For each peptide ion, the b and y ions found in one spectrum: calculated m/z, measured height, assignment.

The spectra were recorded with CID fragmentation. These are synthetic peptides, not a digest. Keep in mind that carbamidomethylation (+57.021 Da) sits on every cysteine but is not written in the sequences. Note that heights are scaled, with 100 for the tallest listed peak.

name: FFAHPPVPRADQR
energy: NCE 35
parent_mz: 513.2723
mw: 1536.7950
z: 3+
175.119:6 = y1
245.124:1 = y4(2+)
252.124:2 = b4(2+)
295.144:8 = b2
303.178:85 = y2
323.175:1 = y5(2+)
349.176:1 = b6(2+)
366.181:9 = b3
371.701:3 = y6(2+)
418.204:1 = y3
421.236:6 = y7(2+)
447.237:4 = b8(2+)
469.762:12 = y8(2+)
489.242:14 = y4
503.240:59 = b4
518.288:21 = y9(2+)
525.288:2 = b9(2+)
586.818:29 = y10(2+)
600.293:3 = b5
618.320:100 = b11(2+)
622.336:46 = y11(2+)
645.343:5 = y5
682.349:8 = b12(2+)
695.871:22 = y12(2+)
697.346:4 = b6
742.395:4 = y6
796.414:9 = b7
841.464:1 = y7
893.467:1 = b8
1035.569:1 = y9
1049.568:1 = b9

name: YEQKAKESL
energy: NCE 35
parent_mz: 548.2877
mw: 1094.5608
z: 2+
219.134:31 = y2
275.137:1 = b4(2+)
293.113:94 = b2
338.205:1 = y6(2+)
348.177:8 = y3
374.703:4 = b6(2+)
402.235:64 = y7(2+)
421.172:40 = b3
439.224:32 = b7(2+)
466.756:27 = y8(2+)
476.271:39 = y4
482.740:81 = b8(2+)
547.309:1 = y5
620.304:25 = b5
675.404:90 = y6
748.399:36 = b6
803.462:100 = y7
877.441:32 = b7
932.505:7 = y8
964.473:8 = b8

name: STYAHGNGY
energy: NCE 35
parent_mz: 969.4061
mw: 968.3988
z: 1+
352.150:1 = b3
353.146:2 = y3
410.167:1 = y4
423.187:2 = b4
547.226:100 = y5
560.246:63 = b5
617.268:42 = b6
618.263:29 = y6
731.311:65 = b7
781.326:28 = y7
788.332:50 = b8
882.374:2 = y8

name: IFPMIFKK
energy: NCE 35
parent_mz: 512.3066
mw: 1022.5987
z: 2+
147.113:1 = y1
261.160:21 = b2
268.184:1 = y4(2+)
275.208:1 = y2
333.704:1 = y5(2+)
358.213:1 = b3
382.230:60 = y6(2+)
422.276:1 = y3
439.254:1 = b7(2+)
455.765:10 = y7(2+)
489.253:1 = b4
535.360:2 = y4
602.337:1 = b5
666.401:2 = y5
749.405:1 = b6
763.453:100 = y6
877.500:1 = b7
910.522:1 = y7

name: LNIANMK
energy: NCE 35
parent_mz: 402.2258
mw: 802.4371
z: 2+
147.113:6 = y1
228.134:62 = b2
232.120:1 = y4(2+)
278.153:4 = y2
288.662:4 = y5(2+)
341.218:18 = b3
345.684:3 = y6(2+)
392.196:30 = y3
412.255:2 = b4
463.233:62 = y4
526.298:2 = b5
576.317:100 = y5
657.339:2 = b6
690.360:19 = y6

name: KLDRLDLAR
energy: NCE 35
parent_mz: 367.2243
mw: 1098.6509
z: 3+
175.119:1 = y1
179.110:1 = b3(2+)
180.124:1 = y3(2+)
237.637:1 = y4(2+)
242.186:1 = b2
246.156:1 = y2
257.161:1 = b4(2+)
294.179:1 = y5(2+)
357.213:1 = b3
359.240:5 = y3
371.216:1 = b6(2+)
372.230:4 = y6(2+)
427.758:1 = b7(2+)
429.743:21 = y7(2+)
463.277:1 = b8(2+)
474.267:1 = y4
486.285:100 = y8(2+)
587.351:1 = y5
626.398:1 = b5
741.425:1 = b6

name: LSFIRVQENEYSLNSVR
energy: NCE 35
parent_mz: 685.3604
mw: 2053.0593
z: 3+
201.123:3 = b2
238.135:1 = y4(2+)
274.187:3 = y2
294.677:1 = y5(2+)
309.192:1 = b5(2+)
338.193:2 = y6(2+)
348.192:3 = b3
361.219:9 = y3
419.725:10 = y7(2+)
422.756:3 = b7(2+)
461.276:3 = b4
475.262:44 = y4
484.246:2 = y8(2+)
487.277:6 = b8(2+)
541.267:6 = y9(2+)
544.298:10 = b9(2+)
588.346:36 = y5
605.789:5 = y10(2+)
608.820:88 = b10(2+)
617.377:10 = b5
669.818:7 = y11(2+)
675.378:87 = y6
690.351:6 = b11(2+)
716.445:14 = b6
719.352:6 = y12(2+)
733.867:17 = b12(2+)
790.409:17 = b13(2+)
797.403:28 = y13(2+)
838.442:71 = y7
844.504:19 = b7
847.431:14 = b14(2+)
853.945:16 = y14(2+)
890.947:13 = b15(2+)
927.479:100 = y15(2+)
940.481:7 = b16(2+)
967.484:12 = y8
970.995:31 = y16(2+)
973.547:12 = b8
1081.527:6 = y9
1087.589:4 = b9
1210.570:4 = y10
1216.632:12 = b10
1338.628:1 = y11
1379.695:2 = b11
1437.697:1 = y12
1466.727:1 = b12
1579.812:1 = b13

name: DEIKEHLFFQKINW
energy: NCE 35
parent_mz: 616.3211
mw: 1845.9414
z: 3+
205.097:8 = y1
245.077:36 = b2
308.153:1 = b5(2+)
319.140:13 = y2
344.692:1 = y5(2+)
358.161:9 = b3
376.682:21 = b6(2+)
418.227:7 = y6(2+)
432.224:3 = y3
433.224:41 = b7(2+)
486.256:1 = b4
491.761:11 = y7(2+)
506.759:28 = b8(2+)
548.303:10 = y8(2+)
560.319:18 = y4
580.293:15 = b9(2+)
616.832:1 = y9(2+)
644.322:12 = b10(2+)
681.354:9 = y10(2+)
688.378:33 = y5
708.370:18 = b11(2+)
745.401:49 = y11(2+)
752.357:72 = b6
764.912:54 = b12(2+)
801.943:90 = y12(2+)
821.933:100 = b13(2+)
835.446:96 = y6
865.441:24 = b7
866.464:12 = y13(2+)
982.515:60 = y7
1012.510:7 = b8
1095.599:4 = y8
1159.578:2 = b9
1232.657:1 = y9
1287.637:2 = b10
1361.700:1 = y10
1415.732:1 = b11

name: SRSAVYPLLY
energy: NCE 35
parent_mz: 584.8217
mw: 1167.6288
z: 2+
182.081:3 = y1
244.140:1 = b2
295.165:6 = y2
332.674:1 = b6(2+)
381.201:1 = b7(2+)
402.210:1 = b4
408.249:1 = y3
437.743:6 = b8(2+)
494.285:100 = b9(2+)
501.278:9 = b5
505.302:20 = y4
541.306:1 = y9(2+)
664.341:24 = b6
668.365:8 = y5
761.394:1 = b7
767.434:1 = y6
874.478:15 = b8
925.503:1 = y8
987.562:12 = b9

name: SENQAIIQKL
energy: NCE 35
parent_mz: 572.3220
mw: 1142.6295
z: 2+
217.082:9 = b2
260.197:42 = y2
307.715:1 = y5(2+)
331.125:4 = b3
343.234:1 = y6(2+)
388.255:32 = y3
407.263:1 = y7(2+)
459.183:15 = b4
464.285:23 = y8(2+)
501.340:100 = y4
506.775:11 = b9(2+)
528.806:2 = y9(2+)
530.221:21 = b5
614.424:28 = y5
643.305:77 = b6
685.461:29 = y6
756.389:32 = b7
813.519:9 = y7
884.447:40 = b8
927.562:25 = y8
1012.542:4 = b9
1056.605:1 = y9